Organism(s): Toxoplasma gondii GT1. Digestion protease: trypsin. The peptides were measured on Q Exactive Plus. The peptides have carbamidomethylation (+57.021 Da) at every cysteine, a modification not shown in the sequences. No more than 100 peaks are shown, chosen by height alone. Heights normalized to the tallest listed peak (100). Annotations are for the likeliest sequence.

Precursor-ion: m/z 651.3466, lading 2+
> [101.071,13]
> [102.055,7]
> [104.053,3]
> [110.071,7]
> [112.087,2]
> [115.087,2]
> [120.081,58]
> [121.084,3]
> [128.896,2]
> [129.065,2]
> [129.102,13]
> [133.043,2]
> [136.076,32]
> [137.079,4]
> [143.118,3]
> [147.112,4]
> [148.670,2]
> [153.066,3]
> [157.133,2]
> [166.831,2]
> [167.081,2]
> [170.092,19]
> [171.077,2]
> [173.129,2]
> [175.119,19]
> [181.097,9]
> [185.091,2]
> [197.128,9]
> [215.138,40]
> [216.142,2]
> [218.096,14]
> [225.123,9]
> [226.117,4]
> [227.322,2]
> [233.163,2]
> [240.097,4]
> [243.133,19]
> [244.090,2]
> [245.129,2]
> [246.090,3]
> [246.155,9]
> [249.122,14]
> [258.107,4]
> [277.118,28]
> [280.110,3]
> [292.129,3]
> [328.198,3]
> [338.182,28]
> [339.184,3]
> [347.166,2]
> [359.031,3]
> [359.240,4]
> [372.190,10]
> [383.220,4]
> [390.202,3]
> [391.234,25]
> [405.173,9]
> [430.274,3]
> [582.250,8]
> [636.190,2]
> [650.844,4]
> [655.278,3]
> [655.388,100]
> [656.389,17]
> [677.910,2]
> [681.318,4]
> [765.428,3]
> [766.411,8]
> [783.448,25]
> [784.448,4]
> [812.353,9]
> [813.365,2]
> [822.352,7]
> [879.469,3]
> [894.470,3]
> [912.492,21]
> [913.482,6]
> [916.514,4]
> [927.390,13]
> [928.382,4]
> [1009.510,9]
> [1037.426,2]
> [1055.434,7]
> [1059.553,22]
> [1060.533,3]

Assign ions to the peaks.
175.119 is y1, 246.155 is y2, 359.240 is y3, 430.274 is y4, 655.388 is y6, 328.198 is y6^2, 783.448 is y7, 912.492 is y8, 1059.553 is y9, 243.133 is b2, 390.202 is b3, 894.470 is y8-18, 225.123 is b2-18, 372.190 is b3-18, 102.055 is a1, 215.138 is a2, 226.117 is internal-QP, 240.097 is internal-EQ-18, 249.122 is internal-FE-28, 258.107 is internal-EQ, 277.118 is internal-FE, 405.173 is internal-FEQ, 101.071 is Q immonium, 112.087 is R-17 immonium, 120.081 is F immonium, 121.084 is F immonium isotope, 216.142 is a2 isotope, 656.389 is y6 isotope, 784.448 is y7 isotope

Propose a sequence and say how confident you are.
* EIFEQPQALAR (confidence 0.99)

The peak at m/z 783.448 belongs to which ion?
m/z 783.448, ion y7, the last 7 residues (QPQALAR), charge 1+.

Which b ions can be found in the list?
b2 and b3.

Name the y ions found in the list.
y1, y2, y3, y4, y6, y7, y8 and y9.

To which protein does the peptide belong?
glutamine--fructose-6-phosphate transaminase (isomerizing) (TGGT1_231350, S7V2L2), residues 541 to 551.